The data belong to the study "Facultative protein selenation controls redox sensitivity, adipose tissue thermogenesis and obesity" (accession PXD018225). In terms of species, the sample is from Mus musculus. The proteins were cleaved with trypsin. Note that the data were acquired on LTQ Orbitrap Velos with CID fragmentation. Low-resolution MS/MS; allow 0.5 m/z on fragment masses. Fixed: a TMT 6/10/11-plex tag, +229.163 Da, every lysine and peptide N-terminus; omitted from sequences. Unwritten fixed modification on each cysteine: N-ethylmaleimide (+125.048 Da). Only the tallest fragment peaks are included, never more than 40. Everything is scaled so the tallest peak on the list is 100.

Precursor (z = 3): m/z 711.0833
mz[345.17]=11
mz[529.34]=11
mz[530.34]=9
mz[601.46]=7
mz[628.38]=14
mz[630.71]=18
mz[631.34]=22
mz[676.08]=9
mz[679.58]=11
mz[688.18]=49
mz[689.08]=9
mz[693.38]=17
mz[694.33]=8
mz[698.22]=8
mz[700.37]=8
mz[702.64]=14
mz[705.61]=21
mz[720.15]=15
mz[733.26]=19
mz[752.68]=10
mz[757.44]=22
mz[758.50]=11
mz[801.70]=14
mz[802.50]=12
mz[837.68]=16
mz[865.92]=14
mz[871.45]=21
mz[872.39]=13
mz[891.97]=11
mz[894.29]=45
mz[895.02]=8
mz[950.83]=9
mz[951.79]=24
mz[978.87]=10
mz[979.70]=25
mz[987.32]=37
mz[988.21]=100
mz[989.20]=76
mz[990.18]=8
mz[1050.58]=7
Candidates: {"DLAVENPIKYQGLGR": "near certain"}
Mods: only the fixed ones; Chemical formula: C90[13C]8H161N23[15N]2O27; Theoretical neutral mass: 2130.2203 Da; Mass error: +3.7 ppm; Share of listed intensity explained: 42%; Cleavages seen: 9 of 14; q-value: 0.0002; Protein match: Mitochondrial chaperone BCS1 (Bcs1l, Q9CZP5); Residues: 292-306; Organism: Mus musculus; Order taken from the database: D1-L2, P7-I8, Q11-L13, G14-R15
Labelled peaks:
- 345.17: b1 or y3
- 529.34: b3
- 530.34: y5
- 628.38: b4
- 631.34: y9++
- 688.18: y10++
- 693.38: y6
- 694.33: y6 M+1
- 720.15: b9++
- 752.68: y11++
- 757.44: b5
- 758.50: b5 M+1
- 801.70: b10++
- 837.68: y13++
- 871.45: b6
- 872.39: b6 M+1
- 894.29: y14++ or b12++
- 950.83: b13++
- 1050.58: y7